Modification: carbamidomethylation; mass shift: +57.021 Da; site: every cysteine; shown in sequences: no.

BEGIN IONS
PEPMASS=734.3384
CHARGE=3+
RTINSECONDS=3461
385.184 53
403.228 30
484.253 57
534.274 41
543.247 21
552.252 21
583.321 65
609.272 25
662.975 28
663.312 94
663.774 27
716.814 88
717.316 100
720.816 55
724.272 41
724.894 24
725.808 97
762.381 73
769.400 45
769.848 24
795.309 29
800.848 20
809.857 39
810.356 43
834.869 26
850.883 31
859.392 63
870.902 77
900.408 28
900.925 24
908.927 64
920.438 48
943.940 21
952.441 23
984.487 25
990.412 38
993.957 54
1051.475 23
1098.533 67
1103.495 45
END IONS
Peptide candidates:
#1 VDM(+15.99)VDDEELLELVEMEVR and a sodium ion in place of a proton (+21.982 Da), position not fixed by the fragments (tentative)
Ion assignments:
ion	m/z
y3+	403.228
y4+	534.274
y16+++	662.975
y5+	663.312
y6+	762.381
y14++	870.902
y15++	920.438
y16++	993.957
y17++	1051.475

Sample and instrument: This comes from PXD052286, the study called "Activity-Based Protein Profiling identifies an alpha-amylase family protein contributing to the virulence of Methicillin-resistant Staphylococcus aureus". Source species: Staphylococcus aureus. Conditions of this sample: strain: USA300 JE2; material: cells; medium: tryptic soy agar with 100 mM MgCl2; time: 24 h growth; extract: streptavidin enrichment of probe-labelled proteins. The digestion used trypsin. Precursors were fragmented using CID; instrument: LTQ Orbitrap.